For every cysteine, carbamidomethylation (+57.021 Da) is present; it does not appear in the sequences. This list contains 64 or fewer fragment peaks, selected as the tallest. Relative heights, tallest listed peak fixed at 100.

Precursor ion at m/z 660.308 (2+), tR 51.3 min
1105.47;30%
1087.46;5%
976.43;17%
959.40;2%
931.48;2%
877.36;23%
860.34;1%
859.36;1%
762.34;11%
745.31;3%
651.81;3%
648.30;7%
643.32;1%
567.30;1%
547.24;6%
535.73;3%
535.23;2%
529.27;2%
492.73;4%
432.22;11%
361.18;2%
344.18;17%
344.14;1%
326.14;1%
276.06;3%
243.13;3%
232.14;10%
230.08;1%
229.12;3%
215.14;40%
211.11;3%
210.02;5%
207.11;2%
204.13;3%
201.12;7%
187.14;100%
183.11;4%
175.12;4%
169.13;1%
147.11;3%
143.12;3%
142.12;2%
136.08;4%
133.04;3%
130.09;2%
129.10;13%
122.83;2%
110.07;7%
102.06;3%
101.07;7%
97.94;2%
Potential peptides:
1. TIEVDNTDAEGR - 99%
Intensity explained: 79%; Cleavages seen: 10 of 11; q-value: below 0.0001; Source protein: Cytosol aminopeptidase (NEMVEDRAFT_v1g247890, A7SX56); Location: 370-381; Species: Nematostella vectensis; Residues whose order the peaks leave open: T1-I2
Ion assignments:
102.06  Imm-E
175.12  y1
187.14  a2
201.12  int(EV-CO)
211.11  int(EV-H2O)
215.14  b2
229.12  int(EV)
230.08  int(DN)
232.14  y2
243.13  int(IE)
326.14  int(EVD-H2O)
344.14  int(EVD)
344.18  b3
361.18  y3
432.22  y4
547.24  y5
648.30  y6
745.31  y7-NH3
762.34  y7
859.36  y8-H2O
860.34  y8-NH3
877.36  y8
959.40  y9-NH3
976.43  y9
1087.46  y10-H2O
1105.47  y10

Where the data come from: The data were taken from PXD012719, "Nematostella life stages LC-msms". The sample was taken from Nematostella vectensis. Protease: trypsin. Spectra were acquired by HCD fragmentation; the instrument was Q Exactive.